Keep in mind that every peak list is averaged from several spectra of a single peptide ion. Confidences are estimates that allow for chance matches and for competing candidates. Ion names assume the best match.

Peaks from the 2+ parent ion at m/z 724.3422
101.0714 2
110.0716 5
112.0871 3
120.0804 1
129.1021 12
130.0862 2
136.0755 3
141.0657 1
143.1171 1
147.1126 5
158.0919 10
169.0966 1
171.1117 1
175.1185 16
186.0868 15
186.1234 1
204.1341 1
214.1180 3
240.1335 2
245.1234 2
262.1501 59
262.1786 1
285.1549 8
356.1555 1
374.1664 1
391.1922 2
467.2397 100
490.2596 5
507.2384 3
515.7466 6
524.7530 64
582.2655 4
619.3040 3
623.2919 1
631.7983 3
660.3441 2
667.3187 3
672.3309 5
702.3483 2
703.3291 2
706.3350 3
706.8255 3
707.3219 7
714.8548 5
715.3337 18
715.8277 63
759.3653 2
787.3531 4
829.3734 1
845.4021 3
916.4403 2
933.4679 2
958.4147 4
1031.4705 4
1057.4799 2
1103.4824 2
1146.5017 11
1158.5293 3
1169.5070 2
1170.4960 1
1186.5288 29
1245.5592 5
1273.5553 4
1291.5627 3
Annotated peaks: imm R-NH3 at 112.0871, int AV-CO at 143.1171, a(2) at 158.0919, int AV at 171.1117, y(1) at 175.1185, b(2) at 186.0868, y(2)-NH3 at 245.1234, y(2) at 262.1501, b(3) at 285.1549, y(3)-NH3 at 374.1664, y(3) at 391.1922, y(8)^2 at 467.2397, y(4) at 490.2596, y(9)-H2O^2 at 515.7466, y(9)^2 at 524.7530, y(10)^2 at 582.2655, y(5) at 619.3040, y(11)-NH3^2 at 623.2919, y(11)^2 at 631.7983, y(12)^2 at 667.3187, p-H2O^2 at 715.3337, p-NH3^2 at 715.8277, b(8) at 829.3734, y(7)-NH3 at 845.4021, y(8)-NH3 at 916.4403, y(8) at 933.4679, b(9) at 958.4147, y(9)-NH3 at 1031.4705, b(10) at 1057.4799, y(10)-NH3 at 1146.5017, a(11) at 1158.5293, b(11)-NH3 at 1169.5070, b(11)-NH3 M+1 at 1170.4960, b(11) at 1186.5288, y(11)-NH3 at 1245.5592, b(12) at 1273.5553
Proposed peptide: NAVDN[+0.9840]ASREVESR
Confidence in the match: 99%
Also possible: -
PTMs: deamidation on N5
Elemental formula: C56H94N20O25
Intensity explained: 84%
Bond coverage: 10 of 12
Protein match: Nucleotide-binding protein YajQ (yajQ, P0A8E7)
Location: 17-29
Protein's organism: Escherichia coli

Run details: Species of origin: Escherichia coli. Precursor fragmentation: HCD.